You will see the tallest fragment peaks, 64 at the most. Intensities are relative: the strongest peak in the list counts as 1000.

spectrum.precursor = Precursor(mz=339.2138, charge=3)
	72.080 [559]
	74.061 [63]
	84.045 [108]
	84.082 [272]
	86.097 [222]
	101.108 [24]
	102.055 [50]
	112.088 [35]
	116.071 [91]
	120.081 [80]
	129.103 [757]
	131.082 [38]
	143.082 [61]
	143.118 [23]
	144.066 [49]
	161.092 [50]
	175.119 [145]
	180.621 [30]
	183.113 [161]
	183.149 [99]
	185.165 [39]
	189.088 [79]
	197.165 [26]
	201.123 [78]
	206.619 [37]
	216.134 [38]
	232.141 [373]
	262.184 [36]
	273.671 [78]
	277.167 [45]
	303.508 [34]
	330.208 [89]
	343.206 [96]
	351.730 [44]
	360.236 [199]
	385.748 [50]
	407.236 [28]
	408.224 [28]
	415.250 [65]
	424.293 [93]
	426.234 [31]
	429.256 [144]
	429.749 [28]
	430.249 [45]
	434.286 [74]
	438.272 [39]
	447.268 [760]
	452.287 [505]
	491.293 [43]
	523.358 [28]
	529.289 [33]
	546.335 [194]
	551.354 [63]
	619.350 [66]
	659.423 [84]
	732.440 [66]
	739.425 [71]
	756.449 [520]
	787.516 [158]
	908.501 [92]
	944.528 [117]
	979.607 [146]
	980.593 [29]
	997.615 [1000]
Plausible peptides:
1. EVKIVSKGR (very high)
Modified residues: none | Chemical formula: C44H82N14O13 | Calculated mass: 1014.6186 Da | Mass error: +1.0 ppm | Share of listed intensity explained: 48% | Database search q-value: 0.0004 | Order not shown by the fragments: E1-V2
Annotated peaks: 447.268 y4 | 72.080 imm V | 452.287 b4-18 | 232.141 y2 | 84.082 imm K-17 | 86.097 imm L/I | 360.236 y3 | 546.335 y5 | 787.516 y7 | 175.119 y1 | 429.256 y4-18 | 84.045 imm E-18 | 343.206 y3-17 | 659.423 y6 | 273.671 y5^2 | 201.123 a2 | 551.354 b5-18 | 102.055 a1 | 385.748 y7-17^2 | 216.134 int. SK | 112.088 imm R-17 | 180.621 y3^2 | 101.108 imm K

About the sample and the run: Species sampled: Homo sapiens. Enzyme: none (no digestion step). What were the spectra measured on? orbitrap.